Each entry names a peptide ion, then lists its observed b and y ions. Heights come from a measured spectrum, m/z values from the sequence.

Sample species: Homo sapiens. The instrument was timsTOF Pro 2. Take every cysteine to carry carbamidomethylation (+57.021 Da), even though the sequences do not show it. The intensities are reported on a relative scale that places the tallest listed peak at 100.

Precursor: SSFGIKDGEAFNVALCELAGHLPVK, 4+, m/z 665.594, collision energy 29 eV
- (343.2340 79.7) y3
- (456.3181 44.6) y4
- (492.2453 68.3) b5
- (562.3000 100.0) y10++
- (593.3770 60.2) y5
- (618.8421 81.7) y11++
- (627.2935 18.2) b12++
- (650.3984 53.4) y6
- (654.3607 97.9) y12++
- (703.8948 53.4) y13++
- (721.4355 32.4) y7
- (760.9163 62.8) y14++
- (792.3887 41.2) b8
- (834.4505 70.9) y15++
- (834.5196 37.8) y8
- (869.9691 81.1) y16++
- (921.4312 58.8) b9
- (934.4904 43.9) y17++
- (992.4683 30.4) b10
- (1123.5929 37.8) y10
- (1139.5367 44.6) b11
- (1159.0677 68.3) b22++
- (1236.6769 61.5) y11

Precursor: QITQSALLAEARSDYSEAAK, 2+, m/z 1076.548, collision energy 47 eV
- (668.3250 37.1) y6
- (783.3519 87.9) y7
- (1097.5222 56.9) y10
- (1410.6859 100.0) y13
- (1484.7704 65.5) b14
- (1594.8071 57.8) y15

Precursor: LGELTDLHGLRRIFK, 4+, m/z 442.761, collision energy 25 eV
- (445.2902 42.0) y7++
- (513.8196 92.3) y8++
- (570.3616 100.0) y9++
- (603.3355 62.1) b11++
- (627.8751 62.7) y10++
- (629.3141 33.7) b6
- (678.3989 58.0) y11++
- (719.4675 51.5) y5
- (734.9410 70.4) y12++
- (1026.6320 31.4) y8

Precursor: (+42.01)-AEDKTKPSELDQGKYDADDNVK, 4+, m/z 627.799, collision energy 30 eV
- (475.2511 65.7) y4
- (514.7484 90.9) b9++
- (590.2780 59.4) y5
- (626.7938 40.6) y11++
- (628.8039 98.6) b11++
- (661.3151 87.4) y6
- (715.3621 38.5) b6
- (776.3421 48.2) y7
- (848.8867 100.0) y15++
- (897.4130 68.6) y16++
- (939.4054 66.5) y8
- (1017.4686 57.3) b18++

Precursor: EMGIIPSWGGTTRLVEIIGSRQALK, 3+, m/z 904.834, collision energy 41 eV
- (318.1118 62.4) b3
- (431.1959 88.5) b4
- (544.2800 43.9) b5
- (615.3937 44.6) y5
- (641.3327 78.3) b6
- (728.3647 56.1) b7
- (759.4471 12.7) y7
- (900.0285 68.2) y17++
- (920.9849 60.5) b17++
- (993.0682 33.8) y18++
- (1085.1106 100.0) y20++
- (1141.6526 35.0) y21++
- (1198.1946 35.7) y22++
- (1226.7053 42.7) y23++
- (1227.1521 66.9) b23++

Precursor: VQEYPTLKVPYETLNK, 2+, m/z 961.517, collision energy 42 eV
- (357.1768 95.0) b3
- (520.2402 19.0) b4
- (864.4462 68.0) y7
- (963.5146 100.0) y8
- (1058.5881 62.0) b9
- (1091.6095 48.0) y9
- (1204.6936 42.0) y10
- (1402.7941 30.0) y12
- (1447.7467 53.0) b12